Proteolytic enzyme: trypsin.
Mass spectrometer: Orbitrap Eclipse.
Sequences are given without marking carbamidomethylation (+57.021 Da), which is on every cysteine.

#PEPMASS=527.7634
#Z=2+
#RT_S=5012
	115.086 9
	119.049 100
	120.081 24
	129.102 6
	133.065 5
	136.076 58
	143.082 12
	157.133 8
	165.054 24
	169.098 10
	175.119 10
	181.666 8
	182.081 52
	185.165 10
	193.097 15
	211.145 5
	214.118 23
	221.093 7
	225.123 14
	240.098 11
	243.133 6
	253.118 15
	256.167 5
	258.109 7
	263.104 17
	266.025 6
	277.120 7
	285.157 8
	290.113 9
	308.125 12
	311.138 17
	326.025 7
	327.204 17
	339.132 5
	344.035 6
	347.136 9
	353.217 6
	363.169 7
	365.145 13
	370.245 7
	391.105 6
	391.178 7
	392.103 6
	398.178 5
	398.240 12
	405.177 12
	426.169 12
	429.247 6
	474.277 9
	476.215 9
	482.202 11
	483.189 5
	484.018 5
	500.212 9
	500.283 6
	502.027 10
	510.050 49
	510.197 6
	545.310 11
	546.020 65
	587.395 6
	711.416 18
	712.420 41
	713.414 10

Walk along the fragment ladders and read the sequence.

The 2+ precursor at m/z 527.7634 corresponds to a neutral mass of 1053.512 Da.

With a proton (1.007) as the starting point, the b ladder from the N-terminus reads:
b2 143.082: +142.075 = perhaps A + A
b3 214.118: +71.036 = A
b4 327.204: +113.086 = L/I
b5 398.240: +71.036 = A
b6 545.310: +147.070 = F
From the last b ion up to MH+ less water: 491.20 = residues left unassigned

Together the steps give [142.075 Da]ALAF[491.20 Da], with each open stretch written as its mass. Mass does not tell L from I, so L stands for either.

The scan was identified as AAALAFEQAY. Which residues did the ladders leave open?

142.075 = AA (calculated 142.074)
491.20 = EQAY (calculated 491.202)
Its calculated mass is 1053.513 Da, and the precursor gives 1053.512.

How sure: 99%
Annotated peaks: {"182.081": "y1", "253.118": "y2", "143.082": "b2", "214.118": "b3", "327.204": "b4", "398.240": "b5", "545.310": "b6", "363.169": "y3-H2O", "115.086": "a2", "370.245": "a5", "256.167": "internal AAL", "405.177": "internal FEQ", "476.215": "internal AFEQ", "120.081": "Imm-F", "136.076": "Imm-Y"}